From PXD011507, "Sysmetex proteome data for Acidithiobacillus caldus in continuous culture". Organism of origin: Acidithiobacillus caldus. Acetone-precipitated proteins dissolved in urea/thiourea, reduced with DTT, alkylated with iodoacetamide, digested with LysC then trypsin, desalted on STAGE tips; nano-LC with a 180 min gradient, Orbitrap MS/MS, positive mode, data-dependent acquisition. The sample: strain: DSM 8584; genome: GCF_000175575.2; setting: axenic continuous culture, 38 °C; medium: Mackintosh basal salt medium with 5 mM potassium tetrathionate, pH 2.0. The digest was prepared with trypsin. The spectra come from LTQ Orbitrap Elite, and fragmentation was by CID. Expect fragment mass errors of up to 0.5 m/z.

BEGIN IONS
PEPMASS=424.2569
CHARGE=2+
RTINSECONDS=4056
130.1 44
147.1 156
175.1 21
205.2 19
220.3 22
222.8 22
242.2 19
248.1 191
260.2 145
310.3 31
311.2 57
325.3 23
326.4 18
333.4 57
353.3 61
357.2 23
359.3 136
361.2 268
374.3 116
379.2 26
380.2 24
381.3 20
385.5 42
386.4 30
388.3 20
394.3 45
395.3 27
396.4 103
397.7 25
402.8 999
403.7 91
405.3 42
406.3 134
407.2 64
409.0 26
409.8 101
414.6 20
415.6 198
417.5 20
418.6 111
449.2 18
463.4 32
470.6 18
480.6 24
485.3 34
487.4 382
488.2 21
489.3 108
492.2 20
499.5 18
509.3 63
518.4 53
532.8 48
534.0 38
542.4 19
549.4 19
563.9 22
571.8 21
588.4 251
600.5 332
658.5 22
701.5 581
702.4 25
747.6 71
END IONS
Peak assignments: 130.1 [y1-NH3] | 147.1 [y1] | 248.1 [b2] | 260.2 [y2] | 359.3 [y3] | 361.2 [b3] | 374.3 [y6 2+] | 415.6 [precursor-H2O 2+] | 487.4 [y4] | 489.3 [b4] | 588.4 [b5] | 600.5 [y5] | 701.5 [b6] | 702.4 [b6 M+1] | 747.6 [y6]
Top candidate: (carb)-GFLQVLK (90%)
PTMs: carbamylation on the N-terminus
Formula: C40H66N10O10
Monoisotopic mass: 846.4963 Da
Mass error: +3.4 ppm
Backbone bonds with an ion: 6 of 6
Protein: SCP-2 sterol transfer family protein (BAE27_11740, A0A1E7YL03)
Residues: 48-54
Residues the ladder does not order: none